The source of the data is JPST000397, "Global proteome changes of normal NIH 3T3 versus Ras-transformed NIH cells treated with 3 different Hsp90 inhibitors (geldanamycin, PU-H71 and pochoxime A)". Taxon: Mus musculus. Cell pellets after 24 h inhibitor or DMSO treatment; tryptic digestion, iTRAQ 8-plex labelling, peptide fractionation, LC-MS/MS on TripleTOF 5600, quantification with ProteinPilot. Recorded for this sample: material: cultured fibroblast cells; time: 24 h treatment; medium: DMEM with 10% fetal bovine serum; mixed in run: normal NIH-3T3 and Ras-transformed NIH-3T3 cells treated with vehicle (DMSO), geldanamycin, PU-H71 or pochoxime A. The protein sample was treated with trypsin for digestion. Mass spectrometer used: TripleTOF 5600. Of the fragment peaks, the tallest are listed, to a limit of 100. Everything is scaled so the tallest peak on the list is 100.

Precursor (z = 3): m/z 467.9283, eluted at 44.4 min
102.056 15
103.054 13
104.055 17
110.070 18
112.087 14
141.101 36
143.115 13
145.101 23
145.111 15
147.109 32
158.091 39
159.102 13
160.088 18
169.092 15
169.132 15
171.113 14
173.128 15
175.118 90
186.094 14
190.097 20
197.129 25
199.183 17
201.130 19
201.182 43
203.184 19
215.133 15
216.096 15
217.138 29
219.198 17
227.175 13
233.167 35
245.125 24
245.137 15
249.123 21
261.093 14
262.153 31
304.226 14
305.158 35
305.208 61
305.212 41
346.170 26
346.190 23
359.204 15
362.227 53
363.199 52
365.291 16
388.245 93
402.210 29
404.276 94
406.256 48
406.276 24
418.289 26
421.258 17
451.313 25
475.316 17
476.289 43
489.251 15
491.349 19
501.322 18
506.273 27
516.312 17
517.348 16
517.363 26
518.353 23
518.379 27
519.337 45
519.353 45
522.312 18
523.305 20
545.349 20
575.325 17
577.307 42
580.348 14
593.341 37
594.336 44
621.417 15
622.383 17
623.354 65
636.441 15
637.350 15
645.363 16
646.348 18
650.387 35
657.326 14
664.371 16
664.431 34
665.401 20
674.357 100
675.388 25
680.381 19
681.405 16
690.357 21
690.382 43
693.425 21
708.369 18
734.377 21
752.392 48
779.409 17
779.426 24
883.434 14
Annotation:
175.118	y1
623.354	y5
363.199	y3
752.392	y6
406.256	b1
519.337	b2
476.289	y4
305.212	whole tag
158.091	y1-NH3
650.387	b3
262.153	y2
346.170	y3-NH3
245.125	y2-NH3
779.426	b4
734.377	y6-H2O
491.349	a2
104.055	imm M
622.383	a3
102.056	imm E
112.087	imm R-NH3
883.434	y7
Proposed peptides:
1. [+304.2054]-TLMEFITSR - confident, 99%
Modified residues: an iTRAQ 8-plex tag on the N-terminus | Molecular formula: C55[13C]7H104N15[15N]O18S | Monoisotopic mass: 1400.7640 Da | Share of listed intensity explained: 27% | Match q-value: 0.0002 | Source protein: FRY like transcription coactivator (Fryl, F8VQ05) | Residues: 1753-1761 | Precursor neutral mass: 1400.763 Da | Order taken from the database: none